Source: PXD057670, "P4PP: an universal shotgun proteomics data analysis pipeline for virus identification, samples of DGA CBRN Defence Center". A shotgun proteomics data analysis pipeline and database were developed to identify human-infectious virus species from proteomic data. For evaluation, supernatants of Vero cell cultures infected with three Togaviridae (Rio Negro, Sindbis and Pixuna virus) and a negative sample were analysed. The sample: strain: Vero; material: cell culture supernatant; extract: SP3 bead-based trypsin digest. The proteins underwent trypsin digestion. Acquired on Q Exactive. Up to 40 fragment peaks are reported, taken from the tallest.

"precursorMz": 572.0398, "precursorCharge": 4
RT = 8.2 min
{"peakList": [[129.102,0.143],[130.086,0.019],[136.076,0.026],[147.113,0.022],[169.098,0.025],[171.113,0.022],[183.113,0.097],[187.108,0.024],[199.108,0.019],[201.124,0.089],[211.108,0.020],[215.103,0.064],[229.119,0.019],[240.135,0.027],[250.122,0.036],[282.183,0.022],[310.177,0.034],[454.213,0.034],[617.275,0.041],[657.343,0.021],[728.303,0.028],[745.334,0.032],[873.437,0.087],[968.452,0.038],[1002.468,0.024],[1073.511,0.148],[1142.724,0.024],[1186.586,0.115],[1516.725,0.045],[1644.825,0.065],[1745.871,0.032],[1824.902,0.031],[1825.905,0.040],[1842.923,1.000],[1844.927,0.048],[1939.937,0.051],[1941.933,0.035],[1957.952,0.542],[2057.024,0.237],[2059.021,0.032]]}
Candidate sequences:
- EVVDPTKCNLLAEKQYGFCK | secure
Elemental formula: C101H161N25O31S2
Calculated monoisotopic mass: 2284.1232 Da
Explained intensity: 91%
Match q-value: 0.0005
From protein: Alpha-2-HS-glycoprotein (AHSG, P12763)
Location: 212-231
Residues the ladder does not order: E1-V2, C8-L10, G17-F18
Matched peaks: y1-H2O 129.10, y1-NH3 130.09, imm Y 136.08, y1 147.11, int. PT-CO 171.11, int. VD-CO 187.11, int. PT 199.11, a2 201.12, b2-H2O 211.11, int. VD 215.10, b2 229.12, y2 250.12, b3-H2O 310.18, y4 454.21, y5 617.28, int. PTKCNL 657.34, y6-NH3 728.30, y6 745.33, y7 873.44, b9-H2O 968.45, y8 1002.47, y9 1073.51, y10 1186.59, y13 1516.73, y14 1644.83, y15 1745.87, y16-H2O 1824.90, y16-NH3 1825.91, y16 1842.92, y17-H2O 1939.94, y17 1957.95, y18 2057.02